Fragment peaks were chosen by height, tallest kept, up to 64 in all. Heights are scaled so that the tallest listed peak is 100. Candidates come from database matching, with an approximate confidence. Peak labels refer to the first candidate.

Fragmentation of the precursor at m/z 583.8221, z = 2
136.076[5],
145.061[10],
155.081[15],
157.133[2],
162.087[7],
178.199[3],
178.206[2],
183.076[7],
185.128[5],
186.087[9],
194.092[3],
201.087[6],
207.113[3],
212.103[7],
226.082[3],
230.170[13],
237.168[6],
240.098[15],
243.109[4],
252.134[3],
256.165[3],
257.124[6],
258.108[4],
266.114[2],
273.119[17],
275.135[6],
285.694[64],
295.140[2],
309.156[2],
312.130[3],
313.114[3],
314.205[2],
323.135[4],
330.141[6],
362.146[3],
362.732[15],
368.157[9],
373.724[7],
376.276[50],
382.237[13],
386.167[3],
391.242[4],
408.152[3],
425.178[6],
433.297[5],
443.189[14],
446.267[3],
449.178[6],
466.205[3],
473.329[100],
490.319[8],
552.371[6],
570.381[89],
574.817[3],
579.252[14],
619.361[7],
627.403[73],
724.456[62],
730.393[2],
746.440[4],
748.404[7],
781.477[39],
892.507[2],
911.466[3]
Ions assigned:
| m/z | ion |
|---|---|
| 376.276 | y1+ +K(+229.16) |
| 473.329 | y2+ +P |
| 570.381 | y3+ +P |
| 627.403 | y4+ +G |
| 724.456 | y5+ +P |
| 362.732 | y5++ |
| 781.477 | y6+ +G |
| 391.242 | y6++ |
| 201.087 | b2+ +(+42.01)-AS |
| 258.108 | b3+ +G |
| 386.167 | b4+ +Q |
| 443.189 | b5+ +G |
| 552.371 | y3-H2O+ |
| 892.507 | y7-NH3+ |
| 183.076 | b2-H2O+ |
| 240.098 | b3-H2O+ |
| 368.157 | b4-H2O+ |
| 425.178 | b5-H2O+ |
| 579.252 | b7-H2O+ |
| 574.817 | prec-H2O++ |
| 145.061 | int. SG |
| 155.081 | int. GP |
| 186.087 | int. GQ |
| 212.103 | int. GPG |
| 243.109 | int. GQG |
| 252.134 | int. PGP |
| 273.119 | int. SGQ |
| 309.156 | int. GPGP |
| 330.141 | int. SGQG |
| 230.170 | intact tag |
Proposed peptide: (+42.01)-ASGQGPGPPK(+229.16)
Certainty: 99%
Mass error: +0.2 ppm
Cleavages seen: 8 of 9
Protein's organism: Mus musculus
Neutral mass: 1165.630 Da

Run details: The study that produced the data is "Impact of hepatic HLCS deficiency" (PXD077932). The sample was prepared from Mus musculus. Sample conditions: run type: fraction series; material: liver; genotype: Hlcs floxed; time: 24 h fasted; tmt mix: eGFP-injected control and iCre-injected Hlcs liver knockout; fraction: 5. The enzyme used for digestion was trypsin. The instrument in this experiment was Orbitrap Fusion Lumos; ions were fragmented by HCD.